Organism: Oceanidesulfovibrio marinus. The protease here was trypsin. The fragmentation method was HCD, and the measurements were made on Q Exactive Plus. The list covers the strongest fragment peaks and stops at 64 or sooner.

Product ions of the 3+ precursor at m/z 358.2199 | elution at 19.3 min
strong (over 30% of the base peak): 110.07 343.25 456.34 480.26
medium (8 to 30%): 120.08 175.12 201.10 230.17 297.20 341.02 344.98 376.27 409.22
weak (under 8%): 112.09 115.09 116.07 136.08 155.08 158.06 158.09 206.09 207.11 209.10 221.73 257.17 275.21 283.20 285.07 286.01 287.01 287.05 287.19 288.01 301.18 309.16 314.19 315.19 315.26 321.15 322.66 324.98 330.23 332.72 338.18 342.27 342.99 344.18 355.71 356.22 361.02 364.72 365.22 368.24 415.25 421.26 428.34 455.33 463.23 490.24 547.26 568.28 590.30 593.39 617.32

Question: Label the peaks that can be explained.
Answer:
175.12 → y1
338.18 → y2
409.22 → y3
480.26 → y4
617.32 → y5
309.16 → y5(2+)
343.25 → b1
456.34 → b2
593.39 → b3
297.20 → b3(2+)
332.72 → b4(2+)
368.24 → b5(2+)
158.09 → y1-NH3
321.15 → y2-NH3
463.23 → y4-NH3
315.26 → a1
428.34 → a2
209.10 → internal HA
110.07 → Imm-H
112.09 → Imm-R-NH3
136.08 → Imm-Y
230.17 → tag ion

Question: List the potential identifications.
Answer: (tmt)-ILHAAYR (confidence 99%)

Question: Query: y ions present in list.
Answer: y1, y2, y3, y4 and y5.

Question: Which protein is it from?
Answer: GDP-L-fucose synthase (fcl, A0ABX6NF16), residues 91 to 97.